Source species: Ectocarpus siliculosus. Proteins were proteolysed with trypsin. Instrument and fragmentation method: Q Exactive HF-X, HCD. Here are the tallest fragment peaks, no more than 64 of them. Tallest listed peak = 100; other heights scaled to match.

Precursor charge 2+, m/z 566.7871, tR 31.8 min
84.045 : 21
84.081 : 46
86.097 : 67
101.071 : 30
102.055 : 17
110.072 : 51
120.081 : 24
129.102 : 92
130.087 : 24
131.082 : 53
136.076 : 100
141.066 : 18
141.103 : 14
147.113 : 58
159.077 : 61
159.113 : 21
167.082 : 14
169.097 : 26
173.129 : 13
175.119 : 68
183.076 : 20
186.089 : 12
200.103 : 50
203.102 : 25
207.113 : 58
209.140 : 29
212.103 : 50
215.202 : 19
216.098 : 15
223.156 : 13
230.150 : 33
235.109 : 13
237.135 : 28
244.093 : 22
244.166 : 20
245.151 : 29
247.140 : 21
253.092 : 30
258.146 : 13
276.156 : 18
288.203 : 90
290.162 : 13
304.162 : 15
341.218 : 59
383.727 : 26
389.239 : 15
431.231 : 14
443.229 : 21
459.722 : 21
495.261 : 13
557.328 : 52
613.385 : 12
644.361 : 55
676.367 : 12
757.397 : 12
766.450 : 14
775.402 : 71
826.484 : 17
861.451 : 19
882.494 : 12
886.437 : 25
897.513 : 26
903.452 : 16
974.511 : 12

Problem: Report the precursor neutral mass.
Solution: With 1.00728 as the proton mass, (m/z − 1.00728) × 2 = 1131.560 Da.

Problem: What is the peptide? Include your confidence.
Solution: ASAQMSPALEK
Conf.: 99%

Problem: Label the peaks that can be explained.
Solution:
- E-H2O immonium, 84.05
- K-NH3 immonium, 84.08
- L/I immonium, 86.10
- Q immonium, 101.07
- E immonium, 102.06
- y1-H2O, 129.10
- y1-NH3, 130.09
- a2, 131.08
- b2-H2O, 141.07
- y1, 147.11
- b2, 159.08
- b3-H2O, 212.10
- y2-H2O, 258.15
- y2, 276.16
- y3, 389.24
- y8-H2O^2+, 443.23
- y5, 557.33
- y6, 644.36
- y7-H2O, 757.40
- y7, 775.40
- y8-NH3, 886.44
- y8, 903.45

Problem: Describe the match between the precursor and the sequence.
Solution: With a calculated m/z of 566.7870, the error comes to +0.2 ppm.